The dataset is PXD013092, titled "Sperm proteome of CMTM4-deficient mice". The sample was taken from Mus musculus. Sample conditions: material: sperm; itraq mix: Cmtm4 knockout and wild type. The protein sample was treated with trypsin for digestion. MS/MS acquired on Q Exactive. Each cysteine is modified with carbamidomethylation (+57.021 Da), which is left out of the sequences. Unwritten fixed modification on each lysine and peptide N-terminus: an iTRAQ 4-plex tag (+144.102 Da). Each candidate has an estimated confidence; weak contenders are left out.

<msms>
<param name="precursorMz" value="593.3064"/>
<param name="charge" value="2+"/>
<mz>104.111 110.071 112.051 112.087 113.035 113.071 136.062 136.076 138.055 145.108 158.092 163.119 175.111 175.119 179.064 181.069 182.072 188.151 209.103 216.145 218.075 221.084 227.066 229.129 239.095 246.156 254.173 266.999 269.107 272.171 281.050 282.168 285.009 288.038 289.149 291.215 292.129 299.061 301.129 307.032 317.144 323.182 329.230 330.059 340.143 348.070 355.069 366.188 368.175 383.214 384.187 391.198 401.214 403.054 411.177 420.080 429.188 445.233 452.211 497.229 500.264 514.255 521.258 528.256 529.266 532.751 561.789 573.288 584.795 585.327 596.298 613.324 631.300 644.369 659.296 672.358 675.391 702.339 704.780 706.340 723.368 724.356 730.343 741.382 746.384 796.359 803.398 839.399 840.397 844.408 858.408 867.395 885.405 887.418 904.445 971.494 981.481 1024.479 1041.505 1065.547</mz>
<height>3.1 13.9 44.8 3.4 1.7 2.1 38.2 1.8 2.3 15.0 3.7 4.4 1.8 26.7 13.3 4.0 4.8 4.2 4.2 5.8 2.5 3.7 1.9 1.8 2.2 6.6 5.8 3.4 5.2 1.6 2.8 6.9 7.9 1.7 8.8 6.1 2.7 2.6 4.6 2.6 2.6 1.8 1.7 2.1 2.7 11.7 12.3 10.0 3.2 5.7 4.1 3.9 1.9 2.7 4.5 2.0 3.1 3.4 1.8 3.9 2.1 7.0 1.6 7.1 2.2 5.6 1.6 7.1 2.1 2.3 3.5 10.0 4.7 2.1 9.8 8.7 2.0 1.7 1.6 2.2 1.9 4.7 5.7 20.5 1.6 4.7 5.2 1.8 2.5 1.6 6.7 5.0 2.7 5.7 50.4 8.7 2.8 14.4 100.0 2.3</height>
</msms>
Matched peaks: y7 904.445; y1 175.119; y6 741.382; cleaved tag 145.108; imm. H 110.071; y5 613.324; y3-NH3 366.188; b4 672.358; b3 573.288; y4 514.255; b1 282.168; y2 246.156; a1 254.173; y7-NH3 887.418; y3 383.214; b5 803.398; y6-NH3 724.356; y4-NH3 497.229; int. YQV 391.198; y1-NH3 158.092; y5-NH3 596.298; b2 445.233; imm. R-NH3 112.087; int. VMH 368.175; int. MHA 340.143; precursor-NH3++ 584.795; imm. Y 136.076; y2-NH3 229.129
Suggested sequence: HYQVMHAR - near certain
Mods: only the fixed ones | Molecular formula: C49[13C]3H80N17[15N]O12S | Precursor error: -1.0 ppm | Bond coverage: 7 of 7 | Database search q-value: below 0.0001 | Source protein: Epididymis-specific alpha-mannosidase (Man2b2, O54782) | Residues: 551-558 | Order taken from the database: none